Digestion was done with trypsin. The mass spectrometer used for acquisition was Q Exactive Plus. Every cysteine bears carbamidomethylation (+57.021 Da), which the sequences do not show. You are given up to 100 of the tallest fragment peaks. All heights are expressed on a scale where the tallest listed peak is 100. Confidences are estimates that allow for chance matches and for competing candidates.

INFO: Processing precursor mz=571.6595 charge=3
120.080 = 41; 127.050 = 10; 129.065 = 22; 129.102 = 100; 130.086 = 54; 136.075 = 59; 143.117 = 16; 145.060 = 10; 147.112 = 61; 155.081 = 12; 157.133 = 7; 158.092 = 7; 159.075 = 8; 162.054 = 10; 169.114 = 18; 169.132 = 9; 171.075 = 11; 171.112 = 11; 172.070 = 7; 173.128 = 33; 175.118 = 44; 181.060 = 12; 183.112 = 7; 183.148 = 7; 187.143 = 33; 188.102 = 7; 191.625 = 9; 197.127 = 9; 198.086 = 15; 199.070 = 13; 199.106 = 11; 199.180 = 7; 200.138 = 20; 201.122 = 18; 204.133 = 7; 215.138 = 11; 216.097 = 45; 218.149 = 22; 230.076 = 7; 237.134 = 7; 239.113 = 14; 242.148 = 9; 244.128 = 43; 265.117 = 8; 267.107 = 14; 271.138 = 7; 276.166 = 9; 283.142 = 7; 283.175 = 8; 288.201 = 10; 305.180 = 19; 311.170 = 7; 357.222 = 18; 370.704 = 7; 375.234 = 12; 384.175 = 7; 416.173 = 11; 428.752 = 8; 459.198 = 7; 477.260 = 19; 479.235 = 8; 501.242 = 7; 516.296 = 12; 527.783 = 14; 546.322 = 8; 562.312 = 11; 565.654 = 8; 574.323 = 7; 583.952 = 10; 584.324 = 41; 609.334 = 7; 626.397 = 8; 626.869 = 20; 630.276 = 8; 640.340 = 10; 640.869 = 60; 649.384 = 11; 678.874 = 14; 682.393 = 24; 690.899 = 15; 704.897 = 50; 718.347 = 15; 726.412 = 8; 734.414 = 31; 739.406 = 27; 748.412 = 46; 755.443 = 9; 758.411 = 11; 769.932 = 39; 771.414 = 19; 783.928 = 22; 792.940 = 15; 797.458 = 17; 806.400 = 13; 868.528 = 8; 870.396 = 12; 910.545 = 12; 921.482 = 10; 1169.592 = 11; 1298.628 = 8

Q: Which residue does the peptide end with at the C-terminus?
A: That is lysine (K).

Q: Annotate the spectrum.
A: 147.112 (y1), 218.149 (y2), 305.180 (y3), 546.322 (y5), 516.296 (y9(2+)), 678.874 (y12(2+)), 201.122 (b2), 357.222 (b3), 477.260 (b8(2+)), 527.783 (b9(2+)), 584.324 (b10(2+)), 640.869 (b11(2+)), 704.897 (b12(2+)), 748.412 (b13(2+)), 783.928 (b14(2+)), 129.102 (y1-18), 130.086 (y1-17), 200.138 (y2-18), 183.112 (b2-18), 739.406 (b13-18(2+)), 173.128 (a2), 565.654 (p-18(3+))

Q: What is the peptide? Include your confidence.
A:
#1 SLRPLDRDTILQSAK	99%

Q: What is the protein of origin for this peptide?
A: Pyruvate dehydrogenase E1 component subunit beta (PTTT1_LOCUS12162, A0A8J9T1Q3), residues 246 to 260.

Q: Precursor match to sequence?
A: Referenced to the computed m/z of 571.6600, the error is -0.8 ppm.